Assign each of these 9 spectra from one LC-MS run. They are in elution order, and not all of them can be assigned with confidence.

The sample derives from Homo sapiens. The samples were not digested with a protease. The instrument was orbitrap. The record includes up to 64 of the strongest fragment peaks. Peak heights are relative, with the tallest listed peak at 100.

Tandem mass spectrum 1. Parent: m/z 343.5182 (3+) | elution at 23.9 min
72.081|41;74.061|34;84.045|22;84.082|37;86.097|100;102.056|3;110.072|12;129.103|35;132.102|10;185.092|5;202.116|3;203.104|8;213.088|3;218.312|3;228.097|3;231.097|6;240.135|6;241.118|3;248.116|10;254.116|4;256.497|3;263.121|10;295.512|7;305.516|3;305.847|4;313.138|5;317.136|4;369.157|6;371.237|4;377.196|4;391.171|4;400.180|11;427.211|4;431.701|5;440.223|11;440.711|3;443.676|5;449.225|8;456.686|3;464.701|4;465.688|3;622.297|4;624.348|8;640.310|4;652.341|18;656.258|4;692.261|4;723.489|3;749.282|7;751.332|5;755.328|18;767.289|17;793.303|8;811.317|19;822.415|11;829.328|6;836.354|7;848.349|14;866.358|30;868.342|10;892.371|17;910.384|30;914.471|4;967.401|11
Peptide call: KEISGHTSGI
ID confidence: tentative
Peak annotations:
* 74.06 = imm(T)
* 84.05 = imm(E-H2O)
* 84.08 = imm(K-NH3)
* 86.10 = imm(L/I)
* 102.06 = imm(E)
* 110.07 = imm(H)
* 132.10 = y1
* 240.14 = b2-H2O
* 241.12 = b2-NH3
* 377.20 = y4
* 440.22 = b9-H2O^2+
* 440.71 = b9-NH3^2+
* 449.23 = b9^2+
* 624.35 = a6
* 640.31 = y7-H2O
* 652.34 = b6
* 822.42 = b8-H2O

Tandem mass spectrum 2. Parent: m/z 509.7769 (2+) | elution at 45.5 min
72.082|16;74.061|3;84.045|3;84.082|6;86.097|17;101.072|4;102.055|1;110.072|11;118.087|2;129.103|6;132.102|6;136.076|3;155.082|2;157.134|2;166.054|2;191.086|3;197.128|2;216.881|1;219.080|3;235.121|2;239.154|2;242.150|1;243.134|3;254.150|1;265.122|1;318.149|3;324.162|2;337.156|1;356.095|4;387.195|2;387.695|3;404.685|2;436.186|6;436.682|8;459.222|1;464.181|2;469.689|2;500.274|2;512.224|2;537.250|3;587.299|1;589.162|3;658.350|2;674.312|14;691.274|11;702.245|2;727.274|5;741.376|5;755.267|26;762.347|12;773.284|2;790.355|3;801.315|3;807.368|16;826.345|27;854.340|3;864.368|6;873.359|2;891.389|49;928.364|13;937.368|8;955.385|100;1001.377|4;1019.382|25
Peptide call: KEEISATQI
ID confidence: good
Elemental formula: C43H75N11O17 | Monoisotopic mass: 1017.5342 Da | Share of listed intensity explained: 12% | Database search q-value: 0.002 | Source protein: U5 small nuclear ribonucleoprotein 200 kDa helicase (SNRNP200, O75643) | Taxon: Homo sapiens | Order not shown by the fragments: K1-E3, T7-Q8
Peak annotations:
* 74.06 = imm(T)
* 84.05 = imm(E-H2O)
* 84.08 = imm(K-NH3)
* 86.10 = imm(L/I)
* 101.07 = imm(Q)
* 102.06 = imm(E)
* 132.10 = y1
* 242.15 = y2-H2O
* 243.13 = y2-NH3
* 387.20 = b3
* 500.27 = b4
* 587.30 = b5
* 658.35 = b6
* 741.38 = b7-H2O

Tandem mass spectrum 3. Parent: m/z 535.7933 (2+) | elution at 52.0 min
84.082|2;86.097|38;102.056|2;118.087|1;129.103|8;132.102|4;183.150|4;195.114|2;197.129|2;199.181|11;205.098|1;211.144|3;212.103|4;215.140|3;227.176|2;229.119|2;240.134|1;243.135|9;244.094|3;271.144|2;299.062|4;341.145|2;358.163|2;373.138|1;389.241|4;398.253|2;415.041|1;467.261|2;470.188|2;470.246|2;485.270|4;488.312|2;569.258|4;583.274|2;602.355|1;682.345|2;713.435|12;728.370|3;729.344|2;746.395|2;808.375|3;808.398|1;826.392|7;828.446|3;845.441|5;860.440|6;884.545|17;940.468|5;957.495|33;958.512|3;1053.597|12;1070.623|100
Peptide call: LPNEEVKEL
ID confidence: firm
Elemental formula: C47H79N11O17 | Monoisotopic mass: 1069.5655 Da | Share of listed intensity explained: 37% | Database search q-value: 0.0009 | Source protein: Synaptojanin-1 (SYNJ1, O43426) | Taxon: Homo sapiens | Order not shown by the fragments: K7-E8
Peak annotations:
* 84.08 = imm(K-NH3)
* 86.10 = imm(L/I)
* 102.06 = imm(E)
* 132.10 = y1
* 183.15 = a2
* 211.14 = b2
* 243.14 = y2-H2O
* 341.15 = internal-PNE
* 358.16 = internal-EEV
* 373.14 = internal-NEE
* 389.24 = y3
* 470.19 = internal-PNEE
* 470.25 = b8^2+
* 488.31 = y4
* 569.26 = internal-PNEEV
* 583.27 = b5
* 682.35 = b6
* 746.40 = y6
* 860.44 = y7
* 940.47 = y8-NH3
* 957.50 = y8

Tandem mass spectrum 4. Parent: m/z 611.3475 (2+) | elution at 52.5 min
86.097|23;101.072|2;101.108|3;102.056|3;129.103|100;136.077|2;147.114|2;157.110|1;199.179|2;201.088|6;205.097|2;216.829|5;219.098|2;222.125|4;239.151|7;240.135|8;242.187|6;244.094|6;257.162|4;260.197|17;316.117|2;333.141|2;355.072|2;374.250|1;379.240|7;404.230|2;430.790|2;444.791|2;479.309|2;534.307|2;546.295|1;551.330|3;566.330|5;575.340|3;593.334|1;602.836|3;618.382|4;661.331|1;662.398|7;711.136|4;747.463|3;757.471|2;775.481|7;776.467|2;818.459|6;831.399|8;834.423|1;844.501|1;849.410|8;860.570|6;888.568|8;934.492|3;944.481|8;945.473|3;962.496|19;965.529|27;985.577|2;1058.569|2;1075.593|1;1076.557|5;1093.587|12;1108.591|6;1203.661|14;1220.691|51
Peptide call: KQFAEGSTLKL
ID confidence: firm
Elemental formula: C55H92N14O17 | Monoisotopic mass: 1220.6765 Da | Share of listed intensity explained: 38% | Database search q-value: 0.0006 | Source protein: Protein unc-45 homolog A (UNC45A, Q9H3U1) | Taxon: Homo sapiens | Order not shown by the fragments: A4-E5, S7-T8, K10-L11
Peak annotations:
* 86.10 = imm(L/I)
* 101.07 = imm(Q)
* 101.11 = a1
* 102.06 = imm(E)
* 239.15 = b2-H2O
* 240.14 = b2-NH3
* 242.19 = y2-H2O
* 257.16 = b2
* 260.20 = y2
* 404.23 = b3
* 602.84 = precursor-NH3^2+
* 618.38 = y6
* 661.33 = b6
* 818.46 = y8
* 831.40 = b8-H2O
* 849.41 = b8
* 944.48 = b9-H2O
* 945.47 = b9-NH3
* 962.50 = b9
* 965.53 = y9
* 1076.56 = y10-NH3
* 1093.59 = y10
Another precursor seems to contribute: RLYTKLLNEA/2 at m/z 610.86, with y2 219.10, y3 333.14, b4 534.31, b5 662.40, b6 775.48, b7 888.57

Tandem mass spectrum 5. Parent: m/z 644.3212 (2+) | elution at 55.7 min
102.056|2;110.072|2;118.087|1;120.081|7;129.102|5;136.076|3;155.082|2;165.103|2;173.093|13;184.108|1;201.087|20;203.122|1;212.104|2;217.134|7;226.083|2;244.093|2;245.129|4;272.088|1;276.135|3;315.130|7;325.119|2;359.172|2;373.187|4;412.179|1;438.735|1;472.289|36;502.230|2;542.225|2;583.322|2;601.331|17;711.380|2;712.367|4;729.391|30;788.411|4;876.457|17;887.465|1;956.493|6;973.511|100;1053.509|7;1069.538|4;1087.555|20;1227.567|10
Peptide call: AENPFQEPRTV
ID confidence: firm
Elemental formula: C56H86N16O19 | Monoisotopic mass: 1286.6255 Da | Share of listed intensity explained: 89% | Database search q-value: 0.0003 | Source protein: AP-5 complex subunit sigma-1 (AP5S1, Q9NUS5) | Taxon: Homo sapiens | Order not shown by the fragments: A1-E2, P8-T10
Peak annotations:
* 102.06 = imm(E)
* 118.09 = y1
* 120.08 = imm(F)
* 173.09 = a2
* 184.11 = internal-NP-CO
* 201.09 = b2
* 212.10 = internal-NP
* 217.13 = internal-PF-CO
* 226.08 = internal-EN-H2O
* 244.09 = internal-EN
* 245.13 = internal-PF
* 276.14 = internal-FQ
* 315.13 = b3
* 359.17 = internal-NPF
* 373.19 = internal-PFQ
* 412.18 = b4
* 438.74 = y7^2+
* 472.29 = y4
* 502.23 = internal-PFQE
* 542.23 = b5-NH3
* 583.32 = y5-H2O
* 601.33 = y5
* 711.38 = y6-H2O
* 712.37 = y6-NH3
* 729.39 = y6
* 876.46 = y7
* 956.49 = y8-NH3
* 973.51 = y8
* 1069.54 = y9-H2O
* 1087.56 = y9

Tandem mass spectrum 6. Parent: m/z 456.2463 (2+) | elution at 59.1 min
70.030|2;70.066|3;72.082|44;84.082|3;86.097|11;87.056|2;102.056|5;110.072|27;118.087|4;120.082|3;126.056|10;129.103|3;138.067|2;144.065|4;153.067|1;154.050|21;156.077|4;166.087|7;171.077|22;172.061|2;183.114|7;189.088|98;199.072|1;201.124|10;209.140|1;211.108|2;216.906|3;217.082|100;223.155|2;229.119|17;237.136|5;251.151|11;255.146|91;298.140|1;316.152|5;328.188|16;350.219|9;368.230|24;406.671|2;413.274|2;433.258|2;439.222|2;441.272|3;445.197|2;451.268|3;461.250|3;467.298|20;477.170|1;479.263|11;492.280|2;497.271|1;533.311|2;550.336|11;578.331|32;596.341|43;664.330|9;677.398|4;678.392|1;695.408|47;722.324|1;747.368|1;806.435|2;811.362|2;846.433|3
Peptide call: SEVEVIHV
ID confidence: firm
Elemental formula: C40H66N10O14 | Monoisotopic mass: 910.4760 Da | Share of listed intensity explained: 81% | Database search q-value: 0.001 | Source protein: Dipeptidyl peptidase 9 (DPP9, Q86TI2) | Taxon: Homo sapiens | Order not shown by the fragments: S1-E2
Peak annotations:
* 72.08 = imm(V)
* 86.10 = imm(L/I)
* 102.06 = imm(E)
* 110.07 = imm(H)
* 118.09 = y1
* 189.09 = a2
* 199.07 = b2-H2O
* 201.12 = internal-EV-CO
* 211.11 = internal-EV-H2O
* 217.08 = b2
* 223.16 = internal-IH-CO
* 229.12 = internal-EV
* 237.14 = y2-H2O
* 251.15 = internal-IH
* 255.15 = y2
* 298.14 = b3-H2O
* 316.15 = b3
* 328.19 = internal-VEV
* 350.22 = y3-H2O
* 368.23 = y3
* 441.27 = internal-VEVI
* 445.20 = b4
* 467.30 = y4
* 479.26 = internal-EVIH
* 578.33 = y5-H2O
* 596.34 = y5
* 677.40 = y6-H2O
* 695.41 = y6
* 806.44 = y7-H2O

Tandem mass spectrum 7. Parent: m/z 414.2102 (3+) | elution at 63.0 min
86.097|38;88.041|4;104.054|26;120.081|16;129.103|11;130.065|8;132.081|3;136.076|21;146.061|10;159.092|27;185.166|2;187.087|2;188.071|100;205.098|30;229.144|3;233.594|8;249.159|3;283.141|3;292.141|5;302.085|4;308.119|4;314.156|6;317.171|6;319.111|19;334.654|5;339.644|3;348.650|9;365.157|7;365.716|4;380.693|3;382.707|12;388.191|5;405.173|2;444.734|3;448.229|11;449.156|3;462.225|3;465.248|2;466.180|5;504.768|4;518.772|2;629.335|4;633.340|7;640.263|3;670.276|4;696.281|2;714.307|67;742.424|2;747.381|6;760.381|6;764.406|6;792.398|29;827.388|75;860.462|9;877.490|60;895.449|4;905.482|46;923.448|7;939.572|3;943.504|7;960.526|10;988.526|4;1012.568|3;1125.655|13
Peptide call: KTRDQYLMW
ID confidence: firm
Elemental formula: C56H85N15O15S | Monoisotopic mass: 1239.6070 Da | Share of listed intensity explained: 37% | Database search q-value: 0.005 | Source protein: Phosphatidylinositol 3-kinase regulatory subunit alpha (PIK3R1, P27986) | Taxon: Homo sapiens | Order not shown by the fragments: K1-Q5
Peak annotations:
* 86.10 = imm(L/I)
* 88.04 = imm(D)
* 104.05 = imm(M)
* 136.08 = imm(Y)
* 159.09 = imm(W)
* 187.09 = y1-H2O
* 205.10 = y1
* 388.19 = b6-NH3^2+
* 444.73 = b7-NH3^2+
* 629.34 = b5
* 764.41 = a6
* 792.40 = b6
* 877.49 = a7
* 905.48 = b7

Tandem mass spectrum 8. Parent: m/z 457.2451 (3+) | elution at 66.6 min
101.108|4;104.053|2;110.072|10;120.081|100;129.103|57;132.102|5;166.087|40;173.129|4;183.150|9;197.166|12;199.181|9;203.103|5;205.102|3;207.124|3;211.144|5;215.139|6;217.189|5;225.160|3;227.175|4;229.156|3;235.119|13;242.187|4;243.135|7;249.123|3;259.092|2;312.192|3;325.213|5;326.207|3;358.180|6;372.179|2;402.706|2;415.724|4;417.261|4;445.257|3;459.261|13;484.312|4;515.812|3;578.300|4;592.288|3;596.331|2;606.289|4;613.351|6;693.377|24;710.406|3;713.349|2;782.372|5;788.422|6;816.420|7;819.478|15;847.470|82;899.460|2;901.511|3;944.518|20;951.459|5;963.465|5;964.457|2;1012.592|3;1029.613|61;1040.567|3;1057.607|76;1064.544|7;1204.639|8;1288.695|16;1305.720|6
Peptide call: KILEEPHPLM(+15.99)F
ID confidence: firm
Elemental formula: C64H100N14O17S | Monoisotopic mass: 1368.7112 Da | Share of listed intensity explained: 76% | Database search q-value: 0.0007 | Source protein: Regulator of G-protein signaling 10 (RGS10, O43665) | Taxon: Homo sapiens | Order not shown by the fragments: K1-I2, L3-E4
Peak annotations:
* 101.11 = a1
* 104.05 = imm(M)
* 110.07 = imm(H)
* 120.08 = imm(F)
* 166.09 = y1
* 183.15 = internal-PL-CO
* 199.18 = internal-IL-CO
* 207.12 = internal-PH-CO
* 211.14 = internal-PL
* 215.14 = internal-LE-CO
* 225.16 = b2-NH3
* 227.18 = internal-IL
* 235.12 = internal-PH
* 242.19 = b2
* 243.14 = internal-LE
* 249.12 = y2-CH4SO
* 259.09 = internal-EE
* 358.18 = internal-PLM(+15.99)
* 372.18 = internal-LEE
* 415.72 = b7-NH3^2+
* 445.26 = internal-PHPL
* 459.26 = y4-CH4SO
* 484.31 = b4
* 592.29 = internal-PHPLM(+15.99)
* 596.33 = b5-NH3
* 613.35 = b5
* 693.38 = b6-NH3
* 710.41 = b6
* 819.48 = a7
* 847.47 = b7
* 944.52 = b8
* 951.46 = y8-CH4SO
* 1029.61 = a9
* 1040.57 = b9-NH3
* 1057.61 = b9
* 1064.54 = y9-CH4SO
* 1204.64 = b10

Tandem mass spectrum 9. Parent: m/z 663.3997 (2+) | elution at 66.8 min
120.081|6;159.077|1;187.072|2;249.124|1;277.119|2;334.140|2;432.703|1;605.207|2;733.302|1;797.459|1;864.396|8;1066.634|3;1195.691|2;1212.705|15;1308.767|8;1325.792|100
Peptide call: no reliable match